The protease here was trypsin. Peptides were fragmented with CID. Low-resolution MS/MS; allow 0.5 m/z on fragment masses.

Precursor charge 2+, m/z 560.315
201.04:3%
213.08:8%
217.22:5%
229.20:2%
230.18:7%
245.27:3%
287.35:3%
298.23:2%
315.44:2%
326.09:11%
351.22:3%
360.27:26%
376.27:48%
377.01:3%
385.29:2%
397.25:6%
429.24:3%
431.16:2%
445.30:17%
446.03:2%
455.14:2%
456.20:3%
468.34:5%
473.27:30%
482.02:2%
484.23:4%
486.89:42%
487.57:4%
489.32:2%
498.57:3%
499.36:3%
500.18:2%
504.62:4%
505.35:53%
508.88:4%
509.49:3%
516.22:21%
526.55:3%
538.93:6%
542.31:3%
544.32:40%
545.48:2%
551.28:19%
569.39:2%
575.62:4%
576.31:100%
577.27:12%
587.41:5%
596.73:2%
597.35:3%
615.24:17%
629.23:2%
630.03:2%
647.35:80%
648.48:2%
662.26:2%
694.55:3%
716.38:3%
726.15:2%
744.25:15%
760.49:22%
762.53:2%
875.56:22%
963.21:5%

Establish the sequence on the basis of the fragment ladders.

With m/z 560.315 and charge 2+, the precursor has a neutral mass of 1118.615 Da.

The y series goes from the C-terminus, and its starting value is water plus a proton (19.018):
y1 376.27: +357.25 = K(+229.16)
y2 505.35: +129.08 = E
y3 576.31: +70.96 = A
y4 647.35: +71.04 = A
y5 760.49: +113.14 = L/I
y6 875.56: +115.07 = D
Whole peptide (MH+) minus the last y ion: 244.06 = a gap consistent with D + E, or F + P, or L/I + M, or M(+15.99) + P

b series, N-terminal end first, starting from the mass of a proton (1.007):
b2 245.27: +244.26 = a gap consistent with D + E, or F + P, or L/I + M, or M(+15.99) + P
b3 360.27: +115.00 = D
b4 473.27: +113.00 = L/I
b5 544.32: +71.05 = A
b6 615.24: +70.92 = A
b7 744.25: +129.01 = E
The whole peptide (MH+ - H2O) lies 357.36 above the last b ion, matching K(+229.16)

Sequence with mass gaps: (244.26 Da)DLAAEK[TMT6plex]. Any L could be I.

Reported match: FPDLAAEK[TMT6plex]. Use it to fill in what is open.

244.26: FP, 244.121 by calculation
The whole peptide comes to 1118.617 Da, against 1118.615 measured.

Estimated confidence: 99%
Assigned peaks: 217.22 = a2; 245.27 = b2; 360.27 = b3; 376.27 = y1; 445.30 = a4; 455.14 = b4-H2O; 473.27 = b4; 486.89 = y7 2+; 505.35 = y2; 516.22 = a5; 544.32 = b5; 545.48 = b5 13C; 551.28 = p-H2O 2+; 576.31 = y3; 577.27 = y3 13C; 597.35 = b6-H2O; 615.24 = b6; 647.35 = y4; 648.48 = y4 13C; 716.38 = a7; 744.25 = b7; 760.49 = y5; 875.56 = y6